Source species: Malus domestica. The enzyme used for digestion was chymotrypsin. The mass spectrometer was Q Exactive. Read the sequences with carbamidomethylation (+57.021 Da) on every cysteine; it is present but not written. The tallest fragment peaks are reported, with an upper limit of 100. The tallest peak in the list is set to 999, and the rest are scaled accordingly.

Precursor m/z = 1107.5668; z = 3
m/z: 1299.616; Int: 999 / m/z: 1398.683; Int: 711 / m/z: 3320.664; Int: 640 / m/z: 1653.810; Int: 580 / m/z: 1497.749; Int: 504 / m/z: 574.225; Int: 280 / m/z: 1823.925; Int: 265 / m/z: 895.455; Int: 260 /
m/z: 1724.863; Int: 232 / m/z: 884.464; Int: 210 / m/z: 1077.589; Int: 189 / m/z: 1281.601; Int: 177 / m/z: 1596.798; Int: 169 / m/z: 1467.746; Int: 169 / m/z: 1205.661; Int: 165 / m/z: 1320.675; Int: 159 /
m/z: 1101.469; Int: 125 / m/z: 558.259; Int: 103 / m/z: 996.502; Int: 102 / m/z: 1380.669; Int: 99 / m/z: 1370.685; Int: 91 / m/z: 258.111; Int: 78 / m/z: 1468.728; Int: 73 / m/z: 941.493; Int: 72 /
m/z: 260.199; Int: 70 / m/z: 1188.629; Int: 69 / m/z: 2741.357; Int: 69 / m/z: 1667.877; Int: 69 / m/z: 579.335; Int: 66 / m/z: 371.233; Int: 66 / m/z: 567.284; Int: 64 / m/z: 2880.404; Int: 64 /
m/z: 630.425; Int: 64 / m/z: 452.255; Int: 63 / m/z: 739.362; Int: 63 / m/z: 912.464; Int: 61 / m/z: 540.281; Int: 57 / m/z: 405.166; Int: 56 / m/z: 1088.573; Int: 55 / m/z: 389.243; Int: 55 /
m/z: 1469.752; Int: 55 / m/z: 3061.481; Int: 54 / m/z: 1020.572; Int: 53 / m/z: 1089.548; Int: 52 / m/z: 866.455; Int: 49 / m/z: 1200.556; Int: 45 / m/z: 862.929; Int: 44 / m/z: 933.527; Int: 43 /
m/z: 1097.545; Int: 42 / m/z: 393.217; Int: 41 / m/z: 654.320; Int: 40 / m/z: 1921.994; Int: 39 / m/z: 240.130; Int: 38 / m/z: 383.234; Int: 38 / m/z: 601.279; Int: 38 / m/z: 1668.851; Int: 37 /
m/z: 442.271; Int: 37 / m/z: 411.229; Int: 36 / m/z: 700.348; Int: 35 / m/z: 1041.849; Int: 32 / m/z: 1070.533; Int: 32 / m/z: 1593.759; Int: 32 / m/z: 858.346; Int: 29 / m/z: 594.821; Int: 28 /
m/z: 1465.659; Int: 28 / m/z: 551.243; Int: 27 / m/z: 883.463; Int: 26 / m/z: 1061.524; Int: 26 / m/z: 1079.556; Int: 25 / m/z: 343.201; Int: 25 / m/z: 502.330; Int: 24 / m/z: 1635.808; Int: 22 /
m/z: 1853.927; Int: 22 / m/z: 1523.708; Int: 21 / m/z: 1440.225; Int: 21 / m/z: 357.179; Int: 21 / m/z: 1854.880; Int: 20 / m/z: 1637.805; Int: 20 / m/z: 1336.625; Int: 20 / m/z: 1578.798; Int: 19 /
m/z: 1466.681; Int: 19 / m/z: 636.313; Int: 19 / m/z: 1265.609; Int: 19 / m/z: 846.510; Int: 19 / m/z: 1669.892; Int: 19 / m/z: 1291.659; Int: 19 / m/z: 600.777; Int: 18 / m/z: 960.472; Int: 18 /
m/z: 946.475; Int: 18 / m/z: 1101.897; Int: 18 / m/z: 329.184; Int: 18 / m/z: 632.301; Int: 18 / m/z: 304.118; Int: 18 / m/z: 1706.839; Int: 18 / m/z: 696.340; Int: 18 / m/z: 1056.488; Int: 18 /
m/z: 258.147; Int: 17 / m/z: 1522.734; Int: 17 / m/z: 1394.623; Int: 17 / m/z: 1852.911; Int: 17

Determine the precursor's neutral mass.
In daltons, 3319.679, from (m/z − 1.00728) × 3.

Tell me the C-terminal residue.
Leucine or isoleucine (L/I)

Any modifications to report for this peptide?
Yes, report deamidation on Q30.

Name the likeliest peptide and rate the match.
VVTAAHCGVTTSDVVVAGEFDQGSSSEKIQ[Deamidated]KL, firm

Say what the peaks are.
int(AGE) at 258.111, int(EK) at 258.147, y2 at 260.199, int(TSD) at 304.118, int(VTAA) at 343.201, int(VAGE) at 357.179, b4 at 371.233, y3 at 389.243, int(TTSD) at 405.166, b5 at 442.271, y4 at 502.330, b11-H2O++ at 540.281, b6 at 579.335, y11-NH3++ at 594.821, y5 at 630.425, b7 at 739.362, y7 at 846.510, b9 at 895.455, y17++ at 912.464, y8 at 933.527, b10 at 996.502, y9 at 1020.572, y10 at 1077.589, b11 at 1097.545, y11-NH3 at 1188.629, y11 at 1205.661, b26++ at 1281.601, y25++ at 1291.659, b13 at 1299.616, y12 at 1320.675, a14 at 1370.685, b14-H2O at 1380.669, b14 at 1398.683, y13 at 1467.746, a15 at 1469.752, b15 at 1497.749, b30-NH3++ at 1522.734, b16-H2O at 1578.798, y15-H2O at 1635.808, y15 at 1653.810, b17 at 1667.877, b18 at 1724.863, y17 at 1823.925, b19 at 1853.927, b30 at 3061.481, prec at 3320.664